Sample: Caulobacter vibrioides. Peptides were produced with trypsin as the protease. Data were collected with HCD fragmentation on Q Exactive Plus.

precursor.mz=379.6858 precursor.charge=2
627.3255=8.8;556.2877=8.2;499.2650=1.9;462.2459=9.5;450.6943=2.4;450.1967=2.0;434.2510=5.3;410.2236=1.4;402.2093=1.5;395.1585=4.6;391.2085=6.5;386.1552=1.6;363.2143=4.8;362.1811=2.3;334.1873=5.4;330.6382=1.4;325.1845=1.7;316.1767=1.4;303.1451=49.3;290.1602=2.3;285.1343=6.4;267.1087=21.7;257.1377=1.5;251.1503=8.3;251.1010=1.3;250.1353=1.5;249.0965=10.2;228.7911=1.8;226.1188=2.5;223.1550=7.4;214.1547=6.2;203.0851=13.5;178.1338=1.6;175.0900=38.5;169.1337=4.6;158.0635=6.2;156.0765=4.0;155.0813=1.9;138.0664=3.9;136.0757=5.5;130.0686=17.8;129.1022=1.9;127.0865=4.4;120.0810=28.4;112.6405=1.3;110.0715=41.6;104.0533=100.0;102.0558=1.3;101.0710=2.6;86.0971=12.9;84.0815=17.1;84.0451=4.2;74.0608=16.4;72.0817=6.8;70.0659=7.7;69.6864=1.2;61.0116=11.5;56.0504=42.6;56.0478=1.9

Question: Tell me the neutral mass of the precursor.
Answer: 757.357 Da. Working: subtract the proton mass 1.00728 from the m/z, then multiply by 2.

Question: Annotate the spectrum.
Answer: 303.1451 -> y(2), 402.2093 -> y(3), 499.2650 -> y(4), 250.1353 -> y(4)(2+), 556.2877 -> y(5), 627.3255 -> y(6), 203.0851 -> b(2), 285.1343 -> y(2)-H2O, 175.0900 -> a(2), 127.0865 -> internal GP-CO, 155.0813 -> internal GP, 226.1188 -> internal AGP, 325.1845 -> internal AGPV, 334.1873 -> internal PVH, 391.2085 -> internal GPVH, 70.0659 -> immonium P, 72.0817 -> immonium V, 104.0533 -> immonium M, 110.0715 -> immonium H, 120.0810 -> immonium F

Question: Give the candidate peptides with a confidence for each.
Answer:
* MAGPVHF, probability 0.98

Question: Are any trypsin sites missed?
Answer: None present.

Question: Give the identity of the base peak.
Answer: The peak at m/z 104.0533 is assigned to immonium M, which represents the immonium ion of methionine.